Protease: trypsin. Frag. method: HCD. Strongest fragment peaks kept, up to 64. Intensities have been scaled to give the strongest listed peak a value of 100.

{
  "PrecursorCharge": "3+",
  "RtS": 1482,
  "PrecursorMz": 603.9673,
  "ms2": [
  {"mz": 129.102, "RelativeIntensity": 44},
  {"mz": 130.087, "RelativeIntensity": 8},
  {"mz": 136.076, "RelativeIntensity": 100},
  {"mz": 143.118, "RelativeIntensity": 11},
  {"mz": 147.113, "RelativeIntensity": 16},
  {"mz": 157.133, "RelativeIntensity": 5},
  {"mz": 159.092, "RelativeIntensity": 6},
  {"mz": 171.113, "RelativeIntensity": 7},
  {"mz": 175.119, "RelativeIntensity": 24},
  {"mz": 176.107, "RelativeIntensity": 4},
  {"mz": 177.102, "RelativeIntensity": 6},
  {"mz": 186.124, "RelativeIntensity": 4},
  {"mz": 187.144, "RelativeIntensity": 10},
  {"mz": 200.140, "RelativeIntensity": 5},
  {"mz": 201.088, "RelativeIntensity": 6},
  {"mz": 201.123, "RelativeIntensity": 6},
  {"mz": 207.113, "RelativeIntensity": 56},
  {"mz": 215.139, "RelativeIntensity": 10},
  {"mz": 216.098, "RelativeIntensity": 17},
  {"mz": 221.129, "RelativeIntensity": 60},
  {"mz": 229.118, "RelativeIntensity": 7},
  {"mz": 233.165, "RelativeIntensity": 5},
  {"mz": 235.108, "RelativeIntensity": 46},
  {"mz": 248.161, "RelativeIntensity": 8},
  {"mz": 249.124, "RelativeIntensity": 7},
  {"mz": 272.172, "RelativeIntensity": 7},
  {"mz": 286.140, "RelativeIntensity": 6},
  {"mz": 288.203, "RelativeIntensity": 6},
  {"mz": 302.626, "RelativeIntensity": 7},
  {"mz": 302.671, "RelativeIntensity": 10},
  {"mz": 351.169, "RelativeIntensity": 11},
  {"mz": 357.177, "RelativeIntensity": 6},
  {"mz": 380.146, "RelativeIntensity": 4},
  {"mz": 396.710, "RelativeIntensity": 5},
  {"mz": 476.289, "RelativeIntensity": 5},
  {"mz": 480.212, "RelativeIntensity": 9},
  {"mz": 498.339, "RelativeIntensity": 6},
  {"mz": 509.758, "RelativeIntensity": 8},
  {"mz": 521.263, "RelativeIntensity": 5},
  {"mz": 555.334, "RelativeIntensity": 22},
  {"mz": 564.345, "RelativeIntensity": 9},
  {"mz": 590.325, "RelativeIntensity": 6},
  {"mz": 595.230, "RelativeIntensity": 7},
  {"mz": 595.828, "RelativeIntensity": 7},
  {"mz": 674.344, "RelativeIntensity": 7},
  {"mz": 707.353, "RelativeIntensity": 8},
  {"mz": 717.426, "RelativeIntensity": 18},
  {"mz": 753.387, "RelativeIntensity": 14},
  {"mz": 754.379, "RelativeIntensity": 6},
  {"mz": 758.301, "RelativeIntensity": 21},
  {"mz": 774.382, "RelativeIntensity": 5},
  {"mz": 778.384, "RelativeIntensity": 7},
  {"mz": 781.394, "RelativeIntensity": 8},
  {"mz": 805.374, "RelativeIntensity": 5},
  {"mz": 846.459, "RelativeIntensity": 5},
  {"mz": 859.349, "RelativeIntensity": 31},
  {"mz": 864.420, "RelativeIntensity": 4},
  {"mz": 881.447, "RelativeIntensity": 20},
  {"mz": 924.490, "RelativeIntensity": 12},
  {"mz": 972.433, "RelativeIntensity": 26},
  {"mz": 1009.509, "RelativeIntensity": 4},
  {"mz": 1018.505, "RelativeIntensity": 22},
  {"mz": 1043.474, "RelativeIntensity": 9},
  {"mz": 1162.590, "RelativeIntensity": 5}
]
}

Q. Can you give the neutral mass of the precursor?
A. M = (m/z − 1.00728) × 3 = 1808.880 Da.

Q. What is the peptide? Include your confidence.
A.
1. TFSQTNIHQYSNTLR	99%

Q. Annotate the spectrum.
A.
136.076,imm. Y
175.119,y1
186.124,y3-H2O²⁺
221.129,a2
249.124,b2
288.203,y2
509.758,y8²⁺
521.263,y13³⁺
590.325,y5
753.387,y6
774.382,b7-H2O
781.394,y13²⁺
864.420,y7-NH3
881.447,y7
1018.505,y8